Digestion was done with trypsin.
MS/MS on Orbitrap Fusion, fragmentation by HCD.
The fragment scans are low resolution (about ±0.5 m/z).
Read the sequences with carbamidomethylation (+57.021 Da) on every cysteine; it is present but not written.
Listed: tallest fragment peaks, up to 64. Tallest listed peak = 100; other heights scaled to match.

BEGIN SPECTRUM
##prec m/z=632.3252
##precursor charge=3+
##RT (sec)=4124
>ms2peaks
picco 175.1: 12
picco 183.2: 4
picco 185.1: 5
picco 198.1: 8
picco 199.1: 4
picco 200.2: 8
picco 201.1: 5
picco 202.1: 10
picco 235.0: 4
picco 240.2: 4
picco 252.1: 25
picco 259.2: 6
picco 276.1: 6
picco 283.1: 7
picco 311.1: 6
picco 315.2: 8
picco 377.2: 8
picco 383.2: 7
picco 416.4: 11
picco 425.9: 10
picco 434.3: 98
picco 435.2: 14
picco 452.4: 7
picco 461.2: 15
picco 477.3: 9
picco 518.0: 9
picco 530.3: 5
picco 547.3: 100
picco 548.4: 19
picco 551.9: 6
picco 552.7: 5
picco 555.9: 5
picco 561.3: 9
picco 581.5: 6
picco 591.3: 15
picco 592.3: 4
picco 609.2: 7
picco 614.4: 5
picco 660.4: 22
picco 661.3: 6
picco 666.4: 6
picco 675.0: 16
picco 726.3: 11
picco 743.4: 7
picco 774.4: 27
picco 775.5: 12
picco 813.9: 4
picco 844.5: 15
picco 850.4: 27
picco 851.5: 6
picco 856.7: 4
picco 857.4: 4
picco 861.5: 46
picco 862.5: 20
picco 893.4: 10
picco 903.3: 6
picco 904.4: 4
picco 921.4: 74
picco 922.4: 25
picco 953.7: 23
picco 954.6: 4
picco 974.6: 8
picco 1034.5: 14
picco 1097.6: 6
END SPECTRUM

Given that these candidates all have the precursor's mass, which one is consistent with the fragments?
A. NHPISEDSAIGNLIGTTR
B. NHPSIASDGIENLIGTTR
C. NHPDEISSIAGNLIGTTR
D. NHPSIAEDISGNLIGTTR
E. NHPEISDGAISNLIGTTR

Option E. The matched b and y ions number 13 for A, 13 for B, 12 for C, 12 for D and 21 for E.

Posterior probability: 99%
Ions assigned: [(175.1, "y1+"), (276.1, "y2+"), (377.2, "y3+"), (434.3, "y4+"), (547.3, "y5+"), (660.4, "y6+"), (774.4, "y7+"), (861.5, "y8+"), (974.6, "y9+"), (551.9, "y11++"), (252.1, "b2+"), (591.3, "b5+"), (850.4, "b8+"), (425.9, "b8++"), (921.4, "b9+"), (1034.5, "b10+"), (518.0, "b10++"), (561.3, "b11++"), (675.0, "b13++"), (259.2, "y2-NH3+"), (530.3, "y5-NH3+"), (844.5, "y8-NH3+"), (235.0, "b2-NH3+"), (461.2, "b9++ or b4-NH3+"), (435.2, "y4+ M+1"), (548.4, "y5+ M+1"), (592.3, "b5+ M+1"), (775.5, "y7+ M+1"), (851.5, "b8+ M+1"), (862.5, "y8+ M+1"), (922.4, "b9+ M+1")]